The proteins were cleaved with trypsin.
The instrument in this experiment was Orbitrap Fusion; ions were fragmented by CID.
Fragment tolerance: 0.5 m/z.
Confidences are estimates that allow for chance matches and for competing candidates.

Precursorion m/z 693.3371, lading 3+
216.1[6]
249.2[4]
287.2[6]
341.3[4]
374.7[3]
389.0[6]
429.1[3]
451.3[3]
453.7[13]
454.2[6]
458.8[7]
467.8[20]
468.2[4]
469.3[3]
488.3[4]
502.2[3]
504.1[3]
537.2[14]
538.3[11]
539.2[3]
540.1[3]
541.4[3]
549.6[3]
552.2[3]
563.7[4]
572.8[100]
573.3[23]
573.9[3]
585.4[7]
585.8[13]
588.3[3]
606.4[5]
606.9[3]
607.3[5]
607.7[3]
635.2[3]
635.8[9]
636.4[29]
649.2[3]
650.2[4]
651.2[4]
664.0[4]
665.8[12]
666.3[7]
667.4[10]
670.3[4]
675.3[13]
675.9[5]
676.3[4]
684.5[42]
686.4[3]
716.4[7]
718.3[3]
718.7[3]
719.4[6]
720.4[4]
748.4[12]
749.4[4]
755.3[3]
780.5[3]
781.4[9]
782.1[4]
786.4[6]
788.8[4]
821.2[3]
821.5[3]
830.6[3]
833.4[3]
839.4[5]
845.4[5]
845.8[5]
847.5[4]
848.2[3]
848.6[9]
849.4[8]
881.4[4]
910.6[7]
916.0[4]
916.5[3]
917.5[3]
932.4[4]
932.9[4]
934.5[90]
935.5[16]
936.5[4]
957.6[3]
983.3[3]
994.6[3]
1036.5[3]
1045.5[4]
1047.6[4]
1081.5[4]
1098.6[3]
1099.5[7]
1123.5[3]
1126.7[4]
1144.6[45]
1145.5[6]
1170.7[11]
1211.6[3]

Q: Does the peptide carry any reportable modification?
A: Nope.

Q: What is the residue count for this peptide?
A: Residue count: 17.

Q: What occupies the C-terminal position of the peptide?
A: Lysine [K].

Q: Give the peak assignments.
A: 572.8 = y10(2+) | 934.5 = b7 | 1144.6 = y10 | 467.8 = b7(2+) | 935.5 = b7 13C | 665.8 = y11(2+) | 748.4 = b6 | 716.4 = y6 | 1145.5 = y10 13C | 249.2 = b2 | 1047.6 = y9 | 749.4 = b6 13C | 635.2 = b5

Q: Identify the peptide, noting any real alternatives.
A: TFDRDLWPDSEDVIELK [high]

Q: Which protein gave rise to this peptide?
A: Thioredoxin domain-containing protein (AB1Y20_000819, A0AB34K6I6), residues 331 to 347.

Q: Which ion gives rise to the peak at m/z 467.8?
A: Ion b7(2+) is the peak at m/z 467.8: the first 7 residues (TFDRDLW), charge 2+.

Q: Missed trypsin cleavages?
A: The missed-cleavage count is 1, with no cut after R4.